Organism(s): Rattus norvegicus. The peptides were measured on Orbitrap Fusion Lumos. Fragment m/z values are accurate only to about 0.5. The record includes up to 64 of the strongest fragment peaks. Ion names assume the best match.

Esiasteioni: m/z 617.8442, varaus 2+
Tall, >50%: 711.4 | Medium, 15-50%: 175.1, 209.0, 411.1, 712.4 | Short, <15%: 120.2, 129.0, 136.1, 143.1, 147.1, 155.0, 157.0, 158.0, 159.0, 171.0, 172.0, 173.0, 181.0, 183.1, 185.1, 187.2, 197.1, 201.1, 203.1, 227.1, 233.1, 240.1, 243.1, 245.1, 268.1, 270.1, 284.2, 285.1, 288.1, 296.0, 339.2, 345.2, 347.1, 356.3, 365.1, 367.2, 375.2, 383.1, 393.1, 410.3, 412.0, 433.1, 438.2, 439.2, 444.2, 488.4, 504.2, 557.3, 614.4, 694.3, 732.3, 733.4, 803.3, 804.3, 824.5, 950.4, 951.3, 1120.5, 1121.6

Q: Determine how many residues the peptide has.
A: 12 residues long.

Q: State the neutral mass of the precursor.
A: It is 1233.674 Da, since (m/z − 1.00728) × 2 gives that value.

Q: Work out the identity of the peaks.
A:
175.1  y1+ +R
345.2  y3+ +AV
444.2  y4+ +V
557.3  y5+ +I
614.4  y6+ +G
711.4  y7+ +P
356.3  y7++
824.5  y8+ +L
209.0  b2+ +(-nh3)-QP
296.0  b3+ +S
411.1  b4+ +D
694.3  y7-NH3+
393.1  b4-H2O+
181.0  a2+
268.1  a3+
383.1  a4+
412.0  b4+ M+1
712.4  y7+ M+1

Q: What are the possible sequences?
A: (-nh3)-QPSDLPGIVAVR
Conf.: almost certain, 99%